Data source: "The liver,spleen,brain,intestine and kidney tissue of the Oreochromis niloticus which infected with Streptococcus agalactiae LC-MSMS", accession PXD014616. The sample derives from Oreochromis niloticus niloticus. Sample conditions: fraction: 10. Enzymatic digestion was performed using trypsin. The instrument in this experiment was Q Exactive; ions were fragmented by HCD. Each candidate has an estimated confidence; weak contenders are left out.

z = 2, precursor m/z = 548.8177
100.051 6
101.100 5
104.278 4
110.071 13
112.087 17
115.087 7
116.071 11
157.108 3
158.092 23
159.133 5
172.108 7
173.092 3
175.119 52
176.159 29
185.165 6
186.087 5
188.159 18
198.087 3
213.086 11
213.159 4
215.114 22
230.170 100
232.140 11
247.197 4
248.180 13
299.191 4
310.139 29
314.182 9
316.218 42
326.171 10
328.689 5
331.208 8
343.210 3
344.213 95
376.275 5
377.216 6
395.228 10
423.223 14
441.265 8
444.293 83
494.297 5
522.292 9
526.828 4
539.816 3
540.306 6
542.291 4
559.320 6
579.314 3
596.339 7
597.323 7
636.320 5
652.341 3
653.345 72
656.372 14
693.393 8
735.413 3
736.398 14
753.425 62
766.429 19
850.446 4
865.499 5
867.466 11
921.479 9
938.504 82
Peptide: [TMT6plex]-NPPDIVGR - 99%
Formula: C45[13C]4H82N13[15N]O14
Calculated monoisotopic mass: 1095.6239 Da
Mass error: -2.8 ppm
Matched intensity: 73%
Bonds covered: 7 of 7
From protein: Myelin protein zero (MPZ, A0A669DFL8)
Stretches of unproven order: none
Interpreted peaks:
100.051 6 unknown
101.100 5 unknown
104.278 4 unknown
110.071 13 unknown
112.087 17 immonium R-17
115.087 7 unknown
116.071 11 unknown
157.108 3 y1-18
158.092 23 y1-17
159.133 5 unknown
172.108 7 unknown
173.092 3 unknown
175.119 52 y1
176.159 29 unknown
185.165 6 internal IV-28
186.087 5 unknown
188.159 18 unknown
198.087 3 unknown
213.086 11 internal PD
213.159 4 internal IV
215.114 22 y2-17
230.170 100 cleaved tag
232.140 11 y2
247.197 4 unknown
248.180 13 unknown
299.191 4 unknown
310.139 29 internal PPD
314.182 9 y3-17
316.218 42 a1
326.171 10 internal PDI
328.689 5 y6^2
331.208 8 y3
343.210 3 unknown
344.213 95 b1
376.275 5 unknown
377.216 6 y7^2
395.228 10 unknown
423.223 14 internal PPDI
441.265 8 b2
444.293 83 y4
494.297 5 unknown
522.292 9 internal PPDIV
526.828 4 unknown
539.816 3 precursor-18^2
540.306 6 precursor-17^2
542.291 4 y5-17
559.320 6 y5
579.314 3 internal PPDIVG
596.339 7 unknown
597.323 7 unknown
636.320 5 b4-17
652.341 3 unknown
653.345 72 b4
656.372 14 y6
693.393 8 unknown
735.413 3 y7-18
736.398 14 y7-17
753.425 62 y7
766.429 19 b5
850.446 4 unknown
865.499 5 b6
867.466 11 unknown
921.479 9 unknown
938.504 82 unknown